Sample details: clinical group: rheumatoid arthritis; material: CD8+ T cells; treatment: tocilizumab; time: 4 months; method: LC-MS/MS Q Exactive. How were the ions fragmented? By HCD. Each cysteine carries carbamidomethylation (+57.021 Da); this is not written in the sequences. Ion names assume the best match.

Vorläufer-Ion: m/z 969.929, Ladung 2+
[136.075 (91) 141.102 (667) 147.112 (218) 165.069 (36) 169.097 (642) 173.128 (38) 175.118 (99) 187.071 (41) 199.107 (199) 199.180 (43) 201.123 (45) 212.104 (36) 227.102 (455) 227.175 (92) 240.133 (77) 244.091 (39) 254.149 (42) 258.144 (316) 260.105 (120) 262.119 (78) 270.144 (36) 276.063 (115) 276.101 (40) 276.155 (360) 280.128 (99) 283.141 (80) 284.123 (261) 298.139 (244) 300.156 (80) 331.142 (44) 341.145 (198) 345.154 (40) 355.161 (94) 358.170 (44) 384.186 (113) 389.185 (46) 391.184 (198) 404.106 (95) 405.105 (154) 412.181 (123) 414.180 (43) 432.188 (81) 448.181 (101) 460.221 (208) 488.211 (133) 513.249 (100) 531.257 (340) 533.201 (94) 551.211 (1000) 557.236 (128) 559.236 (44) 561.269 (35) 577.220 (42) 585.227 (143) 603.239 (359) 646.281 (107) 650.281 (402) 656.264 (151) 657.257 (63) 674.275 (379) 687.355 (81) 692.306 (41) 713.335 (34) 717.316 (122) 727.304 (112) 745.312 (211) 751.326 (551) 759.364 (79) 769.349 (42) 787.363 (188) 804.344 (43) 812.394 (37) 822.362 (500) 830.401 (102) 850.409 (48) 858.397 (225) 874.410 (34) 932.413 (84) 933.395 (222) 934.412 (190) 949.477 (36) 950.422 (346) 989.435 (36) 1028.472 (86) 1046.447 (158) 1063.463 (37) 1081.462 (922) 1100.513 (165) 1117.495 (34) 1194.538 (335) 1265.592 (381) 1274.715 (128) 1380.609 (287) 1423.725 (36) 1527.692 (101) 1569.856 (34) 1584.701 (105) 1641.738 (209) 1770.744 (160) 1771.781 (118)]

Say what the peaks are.
y1 = 147.11; y2 = 276.16; y3 = 391.18; y4 = 551.21; y5 = 650.28; y6 = 751.33; y7 = 822.36; y8 = 950.42; y9 = 1081.46; y10 = 1194.54; y11 = 1265.59; y12 = 1380.61; y13 = 1527.69; y14 = 1584.70; y17^2+ = 934.41; b2 = 169.10; b3 = 298.14; b4 = 355.16; b5 = 412.18; b7 = 674.28; b8 = 745.31; b9 = 858.40; b10 = 989.44; b11 = 1117.50; y2-H2O = 258.14; y4-H2O = 533.20; y8-H2O = 932.41; y8-NH3 = 933.40; b3-H2O = 280.13; b7-H2O = 656.26; b8-H2O = 727.30; a2 = 141.10; a3 = 270.14; a5 = 384.19; a7 = 646.28; a8 = 717.32; a9 = 830.40; internal TV-CO = 173.13; internal EG = 187.07; internal PE-CO = 199.11; internal TV = 201.12; internal PE = 227.10; internal EGG = 244.09; internal MQ = 260.11; internal GGF = 262.12; internal CD = 276.06; internal PEG = 284.12; internal DAI = 300.16; internal MQA = 331.14; internal PEGG = 341.15; internal CDE = 405.11; internal MQAT = 432.19; internal PEGGF = 488.21; internal PEGGFD = 603.24

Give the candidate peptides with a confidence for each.
APEGGFDAIMQATVCDEK, very strong, 99%

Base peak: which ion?
What appears at m/z 551.211 is y4, namely the last 4 residues (CDEK), charge 1+.

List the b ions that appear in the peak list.
b2, b3, b4, b5, b7, b8, b9, b10 and b11.

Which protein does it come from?
Integrin beta-3 (ITGB3, P05106), residues 244 to 261.